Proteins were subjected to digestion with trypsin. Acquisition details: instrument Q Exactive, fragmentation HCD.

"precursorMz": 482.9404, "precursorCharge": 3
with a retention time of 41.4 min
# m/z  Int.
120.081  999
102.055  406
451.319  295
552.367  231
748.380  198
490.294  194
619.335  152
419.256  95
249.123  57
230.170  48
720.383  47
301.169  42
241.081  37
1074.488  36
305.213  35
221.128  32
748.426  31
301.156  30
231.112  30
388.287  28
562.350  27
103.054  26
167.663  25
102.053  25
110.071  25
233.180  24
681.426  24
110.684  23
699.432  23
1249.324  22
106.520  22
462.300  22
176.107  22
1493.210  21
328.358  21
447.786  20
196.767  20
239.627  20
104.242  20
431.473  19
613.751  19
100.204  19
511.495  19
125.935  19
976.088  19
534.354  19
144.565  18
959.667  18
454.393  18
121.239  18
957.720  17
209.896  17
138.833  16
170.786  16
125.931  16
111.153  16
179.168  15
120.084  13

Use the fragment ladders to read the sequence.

Precursor m/z 482.9404 at 3+ works out to 1445.799 Da neutral mass.

y ions read from the C-terminal end; the starting point is water plus a proton (19.018):
y1 451.319: +432.301 = K(+304.21)
y2 552.367: +101.048 = T
y3 699.432: +147.065 = F
Last y ion to MH+: 747.37 = a stretch of undetermined residues

From a start of one proton (1.007), the b ions read from the N-terminal end:
b1 419.256: +418.249 = N with the terminal +304.21
b2 490.294: +71.038 = A
b3 619.335: +129.041 = E
b4 748.380: +129.045 = E
The whole peptide (MH+ - H2O) lies 680.42 above the last b ion, matching a stretch of undetermined residues

The peptide (tmtpro)-NAEEFTK(tmtpro) is the match, with a theoretical mass of 1445.801 Da.

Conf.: confident, 98%
Annotation:
102.06: imm(E)
120.08: imm(F)
221.13: internal FT-CO
231.11: internal FT-H2O
249.12: internal FT
305.21: intact tag
419.26: b1
451.32: y1
462.30: a2
490.29: b2
534.35: y2-H2O
552.37: y2
619.34: b3
681.43: y3-H2O
699.43: y3
720.38: a4
748.38: b4